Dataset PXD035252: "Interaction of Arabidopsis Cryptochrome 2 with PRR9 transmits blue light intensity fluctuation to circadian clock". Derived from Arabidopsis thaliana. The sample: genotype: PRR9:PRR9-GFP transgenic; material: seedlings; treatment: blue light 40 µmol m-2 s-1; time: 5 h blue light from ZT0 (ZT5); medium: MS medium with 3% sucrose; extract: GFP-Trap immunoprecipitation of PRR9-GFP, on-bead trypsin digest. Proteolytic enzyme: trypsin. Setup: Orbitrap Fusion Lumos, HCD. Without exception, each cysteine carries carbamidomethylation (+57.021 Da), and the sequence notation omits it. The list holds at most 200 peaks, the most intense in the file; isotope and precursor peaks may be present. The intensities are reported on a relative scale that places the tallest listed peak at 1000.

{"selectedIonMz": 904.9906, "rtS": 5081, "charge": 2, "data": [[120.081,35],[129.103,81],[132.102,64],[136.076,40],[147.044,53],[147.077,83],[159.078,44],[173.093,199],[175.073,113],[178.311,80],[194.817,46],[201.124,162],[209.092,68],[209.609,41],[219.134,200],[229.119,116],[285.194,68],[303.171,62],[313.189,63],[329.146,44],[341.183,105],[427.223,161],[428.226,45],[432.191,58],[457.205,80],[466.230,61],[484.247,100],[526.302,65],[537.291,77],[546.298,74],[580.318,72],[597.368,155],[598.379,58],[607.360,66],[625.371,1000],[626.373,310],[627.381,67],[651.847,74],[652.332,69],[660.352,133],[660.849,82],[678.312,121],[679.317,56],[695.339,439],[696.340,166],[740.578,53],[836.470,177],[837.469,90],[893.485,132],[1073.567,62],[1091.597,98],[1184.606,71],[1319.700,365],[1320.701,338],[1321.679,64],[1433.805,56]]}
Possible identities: {"KGVSGPVPNGPTLDIASSL": "confident"}
Modified residues: none; Chemical formula: C79H133N21O27; Calculated monoisotopic mass: 1807.9680 Da; Precursor error: -0.7 ppm; Explained intensity: 65%; Cleavages seen: 9 of 18; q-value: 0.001; Termini: one end was not made by the enzyme
Annotation: 132.102 -> y1 | 147.077 -> internal SS-CO | 159.078 -> internal AS | 175.073 -> internal SS | 201.124 -> y2-H2O | 219.134 -> y2 | 229.119 -> internal LD | 285.194 -> b3 | 341.183 -> internal VSGP | 427.223 -> internal PTLD | 428.226 -> internal PTLD isotope | 526.302 -> b6 | 537.291 -> b12-H2O++ | 546.298 -> b12++ | 607.360 -> b7-H2O | 625.371 -> b7 | 626.373 -> b7 isotope | 627.381 -> b7 2nd isotope | 651.847 -> b14-NH3++ | 660.352 -> b14++ | 660.849 -> b14++ isotope | 836.470 -> b9 | 837.469 -> b9 isotope | 893.485 -> b10 | 1073.567 -> b12-H2O | 1091.597 -> b12 | 1184.606 -> y12 | 1319.700 -> b14 | 1320.701 -> b14 isotope